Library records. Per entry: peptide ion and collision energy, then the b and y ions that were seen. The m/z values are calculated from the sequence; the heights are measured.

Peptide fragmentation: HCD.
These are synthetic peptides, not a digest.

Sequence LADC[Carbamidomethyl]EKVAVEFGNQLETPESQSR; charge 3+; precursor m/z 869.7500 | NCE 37
1890.919|4 y17,1433.673|6 b13,1174.570|4 y10,1115.540|14 b10,1046.511|42 y9
986.498|17 b9,933.427|84 y8,887.429|20 b8,816.392|27 b7,804.385|60 y7
781.369|7 b14++,717.324|6 b6,703.337|100 y6,606.284|11 y5,589.229|6 b5
477.242|33 y4,390.210|5 y3,352.172|12 y6++,300.155|10 b3,262.151|5 y2
185.128|9 b2,175.119|11 y1

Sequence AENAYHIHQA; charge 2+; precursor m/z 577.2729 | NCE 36
953.459|18 y8,936.432|16 b8,839.416|13 y7,799.373|18 b7,768.379|21 y6
686.289|25 b6,605.315|25 y5,541.754|12 y9++,468.257|16 y4,386.167|15 b4
355.172|81 y3,315.130|42 b3,218.114|26 y2,201.087|100 b2

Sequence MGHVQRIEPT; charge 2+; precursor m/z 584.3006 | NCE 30
1036.553|4 y9,951.483|71 b8,842.473|40 y7,822.440|10 b7,743.405|34 y6
709.356|9 b6,615.346|7 y5,524.771|12 b9++,518.780|22 y9++,490.270|69 y8++
476.245|57 b8++,425.197|12 b4,411.724|6 b7++,355.182|6 b6++,326.128|42 b3
217.118|100 y2,189.069|2 b2,120.066|9 y1

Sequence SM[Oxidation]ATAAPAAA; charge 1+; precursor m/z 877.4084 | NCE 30
717.324|8 b8,549.234|27 b6,478.197|15 b5,407.159|13 b4,400.219|33 y5
329.182|100 y4,306.112|9 b3,235.075|15 b2,232.129|7 y3

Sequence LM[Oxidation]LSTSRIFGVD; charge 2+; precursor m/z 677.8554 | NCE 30
1241.620|4 y11,1122.598|14 b10,1094.584|100 y10,1065.576|9 b9,981.500|57 y9
918.508|9 b8,894.468|24 y8,805.424|9 b7,793.420|10 y7,706.388|3 y6
611.337|2 b11++,561.802|8 b10++,547.796|2 y10++,533.292|2 b9++,461.243|3 b4
459.758|5 b8++,437.203|6 y4,403.215|9 b7++,374.211|15 b3,290.135|3 y3
261.127|67 b2,233.113|6 y2,134.045|3 y1

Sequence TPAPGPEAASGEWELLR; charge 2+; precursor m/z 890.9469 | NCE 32
1582.786|8 y15,1511.749|24 y14,1414.696|17 y13,1357.675|13 y12,1260.622|5 y11
1131.579|21 y10,1060.542|25 y9,989.505|24 y8,902.473|13 y7,845.452|2 y6
840.423|3 y16++,792.389|10 b9,791.897|14 y15++,756.378|100 y14++,716.409|9 y5
707.852|5 y13++,679.341|23 y12++,650.314|1 b7,530.330|3 y4,495.256|2 y8++
424.219|6 b5,401.287|5 y3,367.198|3 b4,288.203|3 y2,270.145|17 b3
199.108|24 b2,175.119|7 y1

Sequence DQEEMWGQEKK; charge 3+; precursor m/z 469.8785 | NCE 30
906.450|24 y7,775.410|66 y6,589.330|100 y5,582.771|30 y9++,518.250|21 y8++
502.178|5 b4,453.729|32 y7++,404.250|6 y3,388.208|29 y6++,373.135|6 b3
295.169|31 y5++,275.208|28 y2,244.093|32 b2,147.113|50 y1,138.108|3 y2++

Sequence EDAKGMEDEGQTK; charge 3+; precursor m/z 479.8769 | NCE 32
994.415|15 y9,937.393|2 y8,876.340|2 b8,806.353|18 y7,677.310|62 y6
654.790|7 y12++,632.271|7 b6,597.277|9 y11++,562.283|53 y5,561.758|10 y10++
501.230|2 b5,433.241|100 y4,376.219|5 y3,248.160|44 y2,245.077|21 b2
147.113|18 y1

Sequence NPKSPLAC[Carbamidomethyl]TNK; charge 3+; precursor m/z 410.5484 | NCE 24
890.440|3 y8,803.408|3 y7,708.404|5 b7,706.355|6 y6,637.367|15 b6
593.271|100 y5,558.298|13 y10++,524.283|25 b5,522.234|51 y4,509.771|3 y9++
445.724|1 y8++,427.230|14 b4,402.208|2 y7++,362.203|19 y3,354.706|3 b7++
340.198|3 b3,319.187|3 b6++,297.139|10 y5++,262.645|28 b5++,261.621|9 y4++
261.156|9 y2,212.103|2 b2,147.113|3 y1

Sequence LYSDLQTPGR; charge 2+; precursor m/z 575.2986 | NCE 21
1036.506|7 y9,873.442|100 y8,821.404|8 b7,786.410|13 y7,720.356|9 b6
671.383|11 y6,592.298|10 b5,558.299|30 y5,518.757|10 y9++,479.214|9 b4
437.225|6 y8++,430.241|29 y4,364.187|8 b3,329.193|27 y3,277.155|47 b2
232.140|1 y2

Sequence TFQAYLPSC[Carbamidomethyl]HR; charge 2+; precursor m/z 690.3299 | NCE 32
1131.536|14 y9,1003.478|36 y8,932.441|39 y7,769.377|34 y6,656.293|100 y5
611.282|3 b5,566.272|4 y9++,559.241|4 y4,472.209|2 y3,448.219|13 b4
385.192|2 y6++,377.182|16 b3,328.650|4 y5++,312.178|3 y2,249.123|12 b2
175.119|9 y1

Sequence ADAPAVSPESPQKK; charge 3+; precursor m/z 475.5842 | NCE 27
1070.584|5 y10,999.547|10 y9,900.479|26 y8,813.446|28 y7,716.394|3 y6
677.354|8 y13++,619.841|28 y12++,587.351|9 y5,584.322|100 y11++,535.796|24 y10++
500.319|4 y4,500.277|7 y9++,450.743|17 y8++,407.227|14 y7++,355.161|2 b4
294.179|6 y5++,275.208|2 y2,258.108|11 b3,250.663|2 y4++,187.071|32 b2
147.113|3 y1

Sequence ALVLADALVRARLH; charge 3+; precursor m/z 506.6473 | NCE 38
723.949|3 y13++,667.407|78 y12++,617.873|100 y11++,583.345|1 b6,561.331|65 y10++
525.812|12 y9++,496.299|5 y4,468.299|57 y8++,432.780|2 y7++,425.262|2 y3
284.197|16 b3,269.161|5 y2,185.128|76 b2,156.077|15 y1